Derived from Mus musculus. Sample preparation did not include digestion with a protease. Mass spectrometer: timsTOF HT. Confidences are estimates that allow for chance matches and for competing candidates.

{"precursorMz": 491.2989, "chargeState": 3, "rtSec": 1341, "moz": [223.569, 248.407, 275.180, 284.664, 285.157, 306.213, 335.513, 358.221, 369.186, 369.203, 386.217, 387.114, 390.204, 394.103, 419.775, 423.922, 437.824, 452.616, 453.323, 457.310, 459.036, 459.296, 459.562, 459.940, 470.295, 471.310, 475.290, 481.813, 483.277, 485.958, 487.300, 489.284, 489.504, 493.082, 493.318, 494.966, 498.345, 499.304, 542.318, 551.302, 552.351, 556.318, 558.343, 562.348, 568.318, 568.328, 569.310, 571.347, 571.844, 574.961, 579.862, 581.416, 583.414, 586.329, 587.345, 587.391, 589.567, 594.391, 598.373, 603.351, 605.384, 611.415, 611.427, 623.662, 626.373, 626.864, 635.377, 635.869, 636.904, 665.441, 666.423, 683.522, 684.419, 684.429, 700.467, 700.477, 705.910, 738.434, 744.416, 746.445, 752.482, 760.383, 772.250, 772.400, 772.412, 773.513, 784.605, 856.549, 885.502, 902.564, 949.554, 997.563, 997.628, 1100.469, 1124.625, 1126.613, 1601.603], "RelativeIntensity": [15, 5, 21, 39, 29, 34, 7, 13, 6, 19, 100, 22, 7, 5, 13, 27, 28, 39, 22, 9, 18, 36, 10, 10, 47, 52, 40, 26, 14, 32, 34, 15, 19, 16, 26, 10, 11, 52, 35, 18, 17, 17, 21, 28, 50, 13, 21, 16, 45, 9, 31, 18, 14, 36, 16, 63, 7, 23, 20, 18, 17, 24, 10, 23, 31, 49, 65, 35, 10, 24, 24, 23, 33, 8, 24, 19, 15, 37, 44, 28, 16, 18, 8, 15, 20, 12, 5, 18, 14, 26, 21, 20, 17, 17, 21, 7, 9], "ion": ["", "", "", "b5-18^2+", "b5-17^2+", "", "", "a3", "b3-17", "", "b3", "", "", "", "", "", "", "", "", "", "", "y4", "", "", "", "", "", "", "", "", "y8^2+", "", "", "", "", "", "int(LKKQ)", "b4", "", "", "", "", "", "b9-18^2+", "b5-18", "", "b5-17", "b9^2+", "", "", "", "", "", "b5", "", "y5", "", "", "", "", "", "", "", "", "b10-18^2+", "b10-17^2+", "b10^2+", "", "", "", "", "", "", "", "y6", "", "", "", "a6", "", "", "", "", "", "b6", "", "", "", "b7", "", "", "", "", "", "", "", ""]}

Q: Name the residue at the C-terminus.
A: The residue is alanine (A).

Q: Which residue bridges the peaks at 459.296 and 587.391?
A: The observed gap, 128.095, agrees with the residue mass of lysine (K), 128.095.

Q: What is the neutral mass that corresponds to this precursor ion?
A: 1470.875 Da, where the mass equals 3 times (m/z − 1.00728).

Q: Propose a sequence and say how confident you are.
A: RTQLSWLKKQLA [99%]

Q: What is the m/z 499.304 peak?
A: At m/z 499.304: b4, corresponding to the first 4 residues (RTQL), charge 1+.

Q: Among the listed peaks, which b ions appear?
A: b3, b4, b5, b6, b7, b9 and b10.

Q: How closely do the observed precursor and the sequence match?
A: +5.3 ppm, based on a calculated m/z of 491.2963.

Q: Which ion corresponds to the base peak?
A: The ion b3 gives the peak at m/z 386.217; it corresponds to the first 3 residues (RTQ), charge 1+.